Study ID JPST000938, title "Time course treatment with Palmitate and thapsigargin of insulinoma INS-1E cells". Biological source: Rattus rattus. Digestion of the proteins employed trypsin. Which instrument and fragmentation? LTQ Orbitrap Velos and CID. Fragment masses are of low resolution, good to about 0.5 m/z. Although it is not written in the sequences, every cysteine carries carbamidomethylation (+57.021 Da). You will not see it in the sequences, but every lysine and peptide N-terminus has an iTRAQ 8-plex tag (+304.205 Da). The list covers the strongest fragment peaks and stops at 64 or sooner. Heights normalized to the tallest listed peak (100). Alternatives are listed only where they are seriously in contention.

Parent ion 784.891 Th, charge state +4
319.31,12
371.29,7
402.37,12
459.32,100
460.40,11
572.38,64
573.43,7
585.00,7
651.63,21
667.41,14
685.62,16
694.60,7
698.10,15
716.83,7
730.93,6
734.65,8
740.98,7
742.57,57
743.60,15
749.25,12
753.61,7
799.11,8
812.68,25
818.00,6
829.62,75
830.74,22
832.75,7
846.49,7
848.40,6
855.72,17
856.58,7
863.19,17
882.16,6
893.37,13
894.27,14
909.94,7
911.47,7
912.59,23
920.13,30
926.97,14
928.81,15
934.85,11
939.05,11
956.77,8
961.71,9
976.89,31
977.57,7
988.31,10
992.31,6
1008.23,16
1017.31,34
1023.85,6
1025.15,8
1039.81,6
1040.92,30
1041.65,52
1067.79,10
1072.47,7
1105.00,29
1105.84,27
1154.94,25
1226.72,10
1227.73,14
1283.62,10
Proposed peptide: VTNDARENEM[+15.9949]DENLEQVSGIIGNLR, probability 99%
Elemental formula: C121[13C]7H214N39[15N]O49S; Calculated monoisotopic mass: 3135.5409 Da; Protein: Synaptosomal-associated protein 25 (Snap25, P60881); Location: 137-161; Observed mass: 3135.535 Da; Order not fixed by the main ion series: V1-D4, A5-R6, E7-M10, D11-E12, N23-R25
What each peak is: 402.37 = y3; 459.32 = y4; 460.40 = y4 M+1; 572.38 = y5; 573.43 = y5 M+1; 667.41 = b9^2 or y6-H2O; 685.62 = y6; 698.10 = y13-H2O^2; 734.65 = b4; 740.98 = b10^2; 742.57 = y7; 743.60 = y7 M+1; 829.62 = y8; 830.74 = y8 M+1; 863.19 = b12^2; 920.13 = b13^2; 928.81 = y9; 961.71 = b6; 976.89 = b14^2; 1039.81 = y10-NH3; 1040.92 = b15^2; 1105.00 = b16^2; 1154.94 = b17^2; 1226.72 = b19^2